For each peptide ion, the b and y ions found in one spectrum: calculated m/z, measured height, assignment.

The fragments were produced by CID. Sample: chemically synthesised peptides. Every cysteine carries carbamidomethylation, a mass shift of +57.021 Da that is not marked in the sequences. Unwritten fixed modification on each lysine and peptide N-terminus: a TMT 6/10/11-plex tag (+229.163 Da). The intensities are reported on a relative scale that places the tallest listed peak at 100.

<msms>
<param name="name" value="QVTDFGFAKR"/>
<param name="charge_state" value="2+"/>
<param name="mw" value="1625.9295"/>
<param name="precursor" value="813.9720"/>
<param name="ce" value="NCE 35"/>
<mz>358.229 457.297 477.790 532.377 535.303 558.345 585.827 603.414 635.361 673.372 726.916 750.482 807.504 820.440 877.462 954.572 1024.530 1069.599 1095.567 1170.647 1269.715 1452.825</mz>
<intensity>15 10 20 2 1 4 1 3 3 92 12 3 5 3 3 100 3 7 3 16 14 10</intensity>
<label>"b1" "b2" "y6++" "y2" "y7++" "b3" "y8++" "y3" "y9++" "b4" "b9++" "y4" "y5" "b5" "b6" "y6" "b7" "y7" "b8" "y8" "y9" "b9"</label>
</msms>

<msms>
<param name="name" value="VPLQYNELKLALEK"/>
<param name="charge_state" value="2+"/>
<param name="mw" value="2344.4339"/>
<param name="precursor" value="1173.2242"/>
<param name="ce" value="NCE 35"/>
<mz>329.239 376.276 505.318 539.375 618.402 636.936 667.434 689.440 701.458 758.479 772.466 802.524 829.008 830.497 840.011 864.527 904.040 921.069 944.540 960.582 985.590 1009.109 1073.583 1159.781 1186.667 1272.865 1401.908 1515.951 1543.925 1657.009 1679.014 1728.046 1807.073 1841.130 1920.157 1970.173</mz>
<intensity>2 23 6 3 8 3 5 10 3 6 4 12 4 6 6 7 9 6 10 2 15 100 16 5 2 10 5 9 7 5 6 5 2 3 1 6</intensity>
<label>"b1" "y1" "y2" "b3" "y3" "y7++" "b4" "y4" "y8++" "y9++" "b9++" "y5" "b10++" "b5" "y10++" "b11++" "y11++" "b12++" "b6" "y12++" "b13++" "y13++" "b7" "y6" "b8" "y7" "y8" "y9" "b9" "b10" "y10" "b11" "y11" "b12" "y12" "b13"</label>
</msms>

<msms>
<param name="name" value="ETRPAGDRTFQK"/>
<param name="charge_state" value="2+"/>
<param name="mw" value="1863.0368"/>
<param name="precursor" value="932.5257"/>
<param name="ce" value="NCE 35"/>
<mz>359.213 376.276 576.322 616.362 651.403 702.899 713.414 744.891 752.450 753.423 841.473 908.552 956.500 1023.578 1080.600 1112.601 1151.637 1248.690 1360.717 1488.776 1505.839</mz>
<intensity>4 6 2 27 3 7 3 53 22 81 5 100 99 11 2 8 3 49 4 7 2</intensity>
<label>"b1" "y1" "y8++" "b3" "y3" "y10++" "b4" "b11++" "y4" "y11++" "b6" "y5" "b7" "y6" "y7" "b8" "y8" "y9" "b10" "b11" "y11"</label>
</msms>

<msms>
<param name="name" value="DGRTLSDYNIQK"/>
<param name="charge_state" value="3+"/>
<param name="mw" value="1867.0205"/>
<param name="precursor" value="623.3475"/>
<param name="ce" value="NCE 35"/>
<mz>279.664 330.187 345.197 376.276 386.729 430.245 487.759 504.334 505.279 548.795 558.320 569.291 605.337 626.312 655.861 659.367 682.854 731.461 733.912 746.883 762.423 772.451 859.484 894.525 974.510 1009.552 1096.584 1251.617</mz>
<intensity>3 2 12 16 2 6 100 28 10 3 11 12 5 8 1 1 16 7 3 8 30 2 4 50 4 1 1 1</intensity>
<label>"b3++" "b4++" "b1" "y1" "b5++" "b6++" "b7++" "y2" "y6++" "y7++" "b3" "b8++" "y8++" "b9++" "y9++" "b4" "b10++" "y4" "y10++" "b11++" "y11++" "b5" "b6" "y5" "b7" "y6" "y7" "b9"</label>
</msms>

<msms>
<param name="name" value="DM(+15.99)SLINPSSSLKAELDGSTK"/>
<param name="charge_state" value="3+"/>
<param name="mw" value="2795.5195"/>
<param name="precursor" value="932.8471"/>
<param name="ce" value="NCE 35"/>
<mz>345.197 376.276 621.377 692.349 703.916 736.404 803.974 805.433 847.490 849.488 874.487 891.006 919.476 939.533 974.527 978.531 996.554 1031.069 1049.568 1053.096 1088.582 1109.638 1153.154 1226.672</mz>
<intensity>7 7 93 7 7 14 7 14 7 21 21 7 7 21 29 14 36 14 21 21 100 14 7 7</intensity>
<label>"b1" "y1" "y4" "b4" "y9++" "y5" "y11++" "b5" "y12++" "y6" "b12++" "y13++" "b6" "y14++" "b14++" "y7" "y15++" "b15++" "y8" "y16++" "b16++" "y17++" "y18++" "y19++"</label>
</msms>

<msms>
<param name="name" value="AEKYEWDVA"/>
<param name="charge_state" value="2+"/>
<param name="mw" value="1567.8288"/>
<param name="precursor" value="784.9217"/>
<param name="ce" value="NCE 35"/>
<mz>430.250 475.789 540.310 619.272 633.350 690.864 740.398 1079.614 1139.593</mz>
<intensity>1 2 13 3 6 100 24 2 1</intensity>
<label>"b2" "b4++" "b5++" "y5" "b6++" "b7++" "b8++" "b5" "y7"</label>
</msms>